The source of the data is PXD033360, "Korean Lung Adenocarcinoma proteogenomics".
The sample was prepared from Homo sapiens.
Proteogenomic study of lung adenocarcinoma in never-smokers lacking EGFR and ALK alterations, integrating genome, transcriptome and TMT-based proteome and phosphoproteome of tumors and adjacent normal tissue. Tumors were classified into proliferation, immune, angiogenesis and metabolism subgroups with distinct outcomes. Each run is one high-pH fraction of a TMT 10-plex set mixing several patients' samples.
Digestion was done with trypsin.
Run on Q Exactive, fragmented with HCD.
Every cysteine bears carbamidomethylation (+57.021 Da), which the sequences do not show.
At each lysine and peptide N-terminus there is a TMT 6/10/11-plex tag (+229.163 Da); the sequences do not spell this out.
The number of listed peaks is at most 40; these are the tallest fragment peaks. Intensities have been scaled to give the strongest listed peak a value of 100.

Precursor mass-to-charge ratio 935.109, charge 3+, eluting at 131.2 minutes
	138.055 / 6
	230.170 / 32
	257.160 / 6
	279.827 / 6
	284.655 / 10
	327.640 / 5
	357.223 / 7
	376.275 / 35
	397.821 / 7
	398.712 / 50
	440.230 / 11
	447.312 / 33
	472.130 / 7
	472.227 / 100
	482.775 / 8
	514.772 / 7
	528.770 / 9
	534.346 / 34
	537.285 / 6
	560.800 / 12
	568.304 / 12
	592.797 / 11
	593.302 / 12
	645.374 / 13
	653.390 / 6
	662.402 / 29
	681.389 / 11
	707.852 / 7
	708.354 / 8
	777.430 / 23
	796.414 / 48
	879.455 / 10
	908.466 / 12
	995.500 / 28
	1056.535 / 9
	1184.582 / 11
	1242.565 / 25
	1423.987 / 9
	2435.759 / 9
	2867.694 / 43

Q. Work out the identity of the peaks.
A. y(1) = 376.275, y(2) = 447.312, y(3) = 534.346, y(4) = 662.402, y(5) = 777.430, y(6) = 908.466, y(7) = 995.500, y(9) = 1242.565, b(3) = 568.304, b(3)^2+ = 284.655, b(4) = 681.389, b(5) = 796.414, b(5)^2+ = 398.712, b(6)^2+ = 472.227, b(7) = 1056.535, b(7)^2+ = 528.770, b(8) = 1184.582, b(8)^2+ = 592.797, y(4)-17 = 645.374, b(6)-64 = 879.455, b(10)-18^2+ = 707.852, a(4) = 653.390, cleaved tag = 230.170, b(8)^2+ iso1 = 593.302, b(10)-18^2+ iso1 = 708.354

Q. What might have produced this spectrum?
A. SHNLDM(ox)IQFTESCSMDQSAK [high]

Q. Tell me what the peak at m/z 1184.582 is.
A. mz=1184.582; ion=b(8); description=the first 8 residues (SHNLDMIQ), charge 1+

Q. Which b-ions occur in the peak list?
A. b3, b4, b5, b6, b7 and b8.

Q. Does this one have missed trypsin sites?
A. No missed cleavages.